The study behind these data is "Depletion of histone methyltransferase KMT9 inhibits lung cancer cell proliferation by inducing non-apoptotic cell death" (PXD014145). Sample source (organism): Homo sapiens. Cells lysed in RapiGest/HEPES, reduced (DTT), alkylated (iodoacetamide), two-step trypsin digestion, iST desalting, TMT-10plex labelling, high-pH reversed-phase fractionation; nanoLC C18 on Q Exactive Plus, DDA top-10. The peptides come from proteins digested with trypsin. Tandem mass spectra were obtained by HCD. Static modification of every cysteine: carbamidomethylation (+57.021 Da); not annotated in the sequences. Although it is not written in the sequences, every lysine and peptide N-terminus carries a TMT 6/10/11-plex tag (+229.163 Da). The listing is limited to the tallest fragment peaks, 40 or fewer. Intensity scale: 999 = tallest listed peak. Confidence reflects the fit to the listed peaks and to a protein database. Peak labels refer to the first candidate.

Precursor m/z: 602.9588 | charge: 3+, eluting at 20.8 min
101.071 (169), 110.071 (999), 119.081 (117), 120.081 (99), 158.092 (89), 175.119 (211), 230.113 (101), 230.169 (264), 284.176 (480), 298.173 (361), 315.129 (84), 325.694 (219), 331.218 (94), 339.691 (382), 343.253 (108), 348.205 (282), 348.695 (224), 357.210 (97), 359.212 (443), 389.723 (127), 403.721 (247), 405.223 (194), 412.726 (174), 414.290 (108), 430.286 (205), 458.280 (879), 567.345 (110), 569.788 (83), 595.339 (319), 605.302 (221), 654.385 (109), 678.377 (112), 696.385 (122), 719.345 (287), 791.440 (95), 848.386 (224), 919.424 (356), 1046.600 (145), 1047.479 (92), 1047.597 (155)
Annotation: 175.119 y(1); 359.212 b(1); 458.280 b(2); 595.339 b(3); 298.173 b(3)^2; 696.385 b(4); 348.695 b(4)^2; 412.726 b(5)^2; 569.788 b(8)^2; 605.302 b(9)^2; 158.092 y(1)-NH3; 405.223 y(3)-CH4SO; 719.345 y(6)-CH4SO; 848.386 y(7)-CH4SO; 919.424 y(8)-CH4SO; 1047.479 y(9)-CH4SO; 678.377 b(4)-H2O; 339.691 b(4)-H2O^2; 403.721 b(5)-H2O^2; 331.218 a(1); 430.286 a(2); 567.345 a(3); 230.113 internal TQ; 315.129 internal AEN; 101.071 immonium Q; 110.071 immonium H; 120.081 immonium F; 230.169 tag ion
Sequence: EVHTQAENAEFM[+15.9949]R - high
PTMs: oxidation on M12; Bonds covered: 8 of 12; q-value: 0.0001; Order not fixed by the main ion series: A6-N8, E10-M12